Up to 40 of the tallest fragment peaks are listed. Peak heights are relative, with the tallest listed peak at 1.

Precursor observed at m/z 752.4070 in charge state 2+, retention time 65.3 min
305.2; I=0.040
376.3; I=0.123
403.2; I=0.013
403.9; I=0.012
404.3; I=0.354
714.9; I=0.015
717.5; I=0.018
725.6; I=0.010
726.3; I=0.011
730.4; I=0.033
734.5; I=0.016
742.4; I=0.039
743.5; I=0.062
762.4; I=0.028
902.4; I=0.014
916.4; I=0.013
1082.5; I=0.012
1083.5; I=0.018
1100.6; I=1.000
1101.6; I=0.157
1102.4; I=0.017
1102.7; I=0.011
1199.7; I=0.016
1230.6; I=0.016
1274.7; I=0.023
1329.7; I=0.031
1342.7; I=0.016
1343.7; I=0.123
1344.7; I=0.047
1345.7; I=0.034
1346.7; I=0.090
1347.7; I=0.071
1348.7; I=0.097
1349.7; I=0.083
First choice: (tmtpro)-VPTC(cam)PGWQVR
P(correct): 0.99
Other possibilities: -
PTMs: a TMTpro tag on the N-terminus and carbamidomethylation on C4
Elemental formula: C61[13C]7H107N17[15N]2O17S
Monoisotopic mass: 1502.7989 Da
Mass error: +0.4 ppm
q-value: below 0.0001
From protein: Mycothiol-dependent maleylpyruvate isomerase metal-binding domain-containing protein (KY5_0860, A0A291Q2Y7)
Residues: 33-42
Precursor neutral mass: 1502.799 Da
Order taken from the database: P2-C4, P5-G6, W7-Q8
Peaks accounted for:
305.2; I=0.040 ?
376.3; I=0.123 a1+
403.2; I=0.013 ?
403.9; I=0.012 ?
404.3; I=0.354 b1+
714.9; I=0.015 ?
717.5; I=0.018 ?
725.6; I=0.010 ?
726.3; I=0.011 ?
730.4; I=0.033 ?
734.5; I=0.016 ?
742.4; I=0.039 y6+
743.5; I=0.062 precursor-H2O++
762.4; I=0.028 b4+
902.4; I=0.014 ?
916.4; I=0.013 b6+
1082.5; I=0.012 y9-H2O+
1083.5; I=0.018 ?
1100.6; I=1.000 y9+
1101.6; I=0.157 y9+ iso1
1102.4; I=0.017 ?
1102.7; I=0.011 ?
1199.7; I=0.016 ?
1230.6; I=0.016 b8+
1274.7; I=0.023 ?
1329.7; I=0.031 b9+
1342.7; I=0.016 ?
1343.7; I=0.123 ?
1344.7; I=0.047 ?
1345.7; I=0.034 ?
1346.7; I=0.090 ?
1347.7; I=0.071 ?
1348.7; I=0.097 ?
1349.7; I=0.083 ?

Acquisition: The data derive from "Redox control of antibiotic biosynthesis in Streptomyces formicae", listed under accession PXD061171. Sample: Streptomyces formicae. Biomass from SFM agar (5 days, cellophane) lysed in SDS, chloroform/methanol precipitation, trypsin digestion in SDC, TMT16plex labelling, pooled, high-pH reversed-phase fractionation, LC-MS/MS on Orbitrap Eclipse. The protease used was trypsin. Tandem mass spectra were obtained on Orbitrap Eclipse by means of CID fragmentation. Low-resolution MS/MS; allow 0.5 m/z on fragment masses.